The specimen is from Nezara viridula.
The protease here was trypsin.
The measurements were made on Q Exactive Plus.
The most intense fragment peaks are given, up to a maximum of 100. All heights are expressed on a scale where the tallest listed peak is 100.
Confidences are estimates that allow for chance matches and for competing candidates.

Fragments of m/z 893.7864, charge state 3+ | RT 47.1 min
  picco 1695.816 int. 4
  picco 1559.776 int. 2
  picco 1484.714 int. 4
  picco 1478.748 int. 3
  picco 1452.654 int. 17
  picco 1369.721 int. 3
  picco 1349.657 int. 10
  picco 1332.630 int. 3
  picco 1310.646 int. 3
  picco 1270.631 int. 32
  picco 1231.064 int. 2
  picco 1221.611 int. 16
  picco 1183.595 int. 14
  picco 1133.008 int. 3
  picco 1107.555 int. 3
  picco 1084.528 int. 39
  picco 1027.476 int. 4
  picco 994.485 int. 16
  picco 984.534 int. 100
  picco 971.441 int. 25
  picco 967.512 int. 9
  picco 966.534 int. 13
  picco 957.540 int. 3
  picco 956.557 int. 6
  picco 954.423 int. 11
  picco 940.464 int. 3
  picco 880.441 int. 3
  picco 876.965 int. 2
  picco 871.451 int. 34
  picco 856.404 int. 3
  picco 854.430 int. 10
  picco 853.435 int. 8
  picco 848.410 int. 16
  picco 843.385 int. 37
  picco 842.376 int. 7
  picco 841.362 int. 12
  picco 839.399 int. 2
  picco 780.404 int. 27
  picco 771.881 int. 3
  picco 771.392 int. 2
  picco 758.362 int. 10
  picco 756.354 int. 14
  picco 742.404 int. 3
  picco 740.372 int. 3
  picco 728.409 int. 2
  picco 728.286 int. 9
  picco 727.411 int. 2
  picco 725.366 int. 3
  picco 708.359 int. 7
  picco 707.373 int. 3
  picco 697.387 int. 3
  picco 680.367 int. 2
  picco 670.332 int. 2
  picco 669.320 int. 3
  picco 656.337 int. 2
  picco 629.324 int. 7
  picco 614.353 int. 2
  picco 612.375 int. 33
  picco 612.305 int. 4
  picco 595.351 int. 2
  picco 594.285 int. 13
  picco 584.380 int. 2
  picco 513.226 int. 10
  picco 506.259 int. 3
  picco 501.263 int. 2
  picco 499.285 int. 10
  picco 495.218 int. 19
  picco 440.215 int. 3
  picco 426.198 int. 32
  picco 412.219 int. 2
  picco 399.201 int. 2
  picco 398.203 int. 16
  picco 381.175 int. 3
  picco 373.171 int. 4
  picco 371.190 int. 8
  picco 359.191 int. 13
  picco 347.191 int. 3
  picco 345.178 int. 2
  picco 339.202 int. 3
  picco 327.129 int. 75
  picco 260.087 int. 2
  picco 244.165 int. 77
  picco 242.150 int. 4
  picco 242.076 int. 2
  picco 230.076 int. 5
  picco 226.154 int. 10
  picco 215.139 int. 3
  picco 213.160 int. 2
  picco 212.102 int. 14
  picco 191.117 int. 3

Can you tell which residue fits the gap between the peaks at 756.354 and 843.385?
Spacing 87.031 -> serine (S), residue mass 87.032.

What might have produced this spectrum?
GSDIKQELIPNDVSVLQSSYFDPK
Match probability: 99%
Not ruled out: -

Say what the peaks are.
244.165  y2
359.191  y3
506.259  y4
669.320  y5
756.354  y6
843.385  y7
971.441  y8
1084.528  y9
1183.595  y10
1270.631  y11
1484.714  y13
1695.816  y15
848.410  y15++
260.087  b3
373.171  b4
501.263  b5
629.324  b6
758.362  b7
871.451  b8
984.534  b9
1310.646  b12
226.154  y2-H2O
954.423  y8-NH3
839.399  y15-H2O++
242.076  b3-H2O
853.435  b8-H2O
854.430  b8-NH3
966.534  b9-H2O
967.512  b9-NH3
1478.748  b14-H2O
345.178  a4
212.102  PN internal
213.160  VL internal
230.076  ND internal
242.150  LQ internal
327.129  PND internal
371.190  QEL internal
426.198  PNDV internal
440.215  IPND internal
499.285  IKQE internal
513.226  PNDVS internal

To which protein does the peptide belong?
Lipase domain-containing protein (NEZAVI_LOCUS15143, A0A9P0MXJ0), residues 500 to 523.

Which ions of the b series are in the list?
b3, b4, b5, b6, b7, b8, b9 and b12.